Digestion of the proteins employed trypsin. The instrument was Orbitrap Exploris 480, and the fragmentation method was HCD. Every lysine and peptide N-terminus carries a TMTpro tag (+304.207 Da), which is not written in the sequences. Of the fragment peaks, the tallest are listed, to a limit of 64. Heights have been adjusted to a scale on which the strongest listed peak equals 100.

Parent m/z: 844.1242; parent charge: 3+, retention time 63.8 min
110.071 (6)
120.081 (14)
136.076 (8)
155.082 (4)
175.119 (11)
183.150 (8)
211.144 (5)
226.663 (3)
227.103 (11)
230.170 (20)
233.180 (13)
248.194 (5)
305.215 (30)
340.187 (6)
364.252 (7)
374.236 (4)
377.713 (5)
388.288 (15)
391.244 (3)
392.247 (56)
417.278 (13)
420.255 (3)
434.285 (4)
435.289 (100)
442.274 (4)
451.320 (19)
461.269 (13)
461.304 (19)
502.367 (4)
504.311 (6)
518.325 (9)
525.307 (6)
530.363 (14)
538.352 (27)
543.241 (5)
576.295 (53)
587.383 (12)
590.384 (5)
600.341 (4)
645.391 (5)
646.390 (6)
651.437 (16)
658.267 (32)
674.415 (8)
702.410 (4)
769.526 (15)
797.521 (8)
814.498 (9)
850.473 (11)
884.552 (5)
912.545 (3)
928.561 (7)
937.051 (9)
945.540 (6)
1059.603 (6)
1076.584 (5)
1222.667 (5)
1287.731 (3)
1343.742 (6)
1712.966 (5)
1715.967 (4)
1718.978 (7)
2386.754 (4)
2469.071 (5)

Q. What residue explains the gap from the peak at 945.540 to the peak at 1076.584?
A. Subtraction gives 131.044, which matches the residue mass of methionine (M) (131.040).

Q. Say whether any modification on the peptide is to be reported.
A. Yes, as follows: trioxidation on C2.

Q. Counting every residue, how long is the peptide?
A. Peptide length = 14 residues.

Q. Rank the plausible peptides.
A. SC[Trioxidation]DPKGPLMMYISK, 0.90

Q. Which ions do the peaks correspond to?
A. [(136.076, "Imm-Y"), (305.215, "cleaved tag"), (364.252, "a_1"), (392.247, "b_1"), (451.320, "y_1"), (538.352, "y_2"), (543.241, "b_2"), (587.383, "internal-PKG"), (645.391, "internal-DPK"), (651.437, "y_3"), (658.267, "b_3"), (702.410, "internal-DPKG"), (797.521, "internal-PKGPL"), (814.498, "y_4"), (928.561, "internal-PKGPLM"), (937.051, "y_11(2+)"), (945.540, "y_5"), (1076.584, "y_6"), (1343.742, "y_9")]

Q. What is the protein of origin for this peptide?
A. Elongation factor 2 (EEF2, P13639), residues 387 to 400.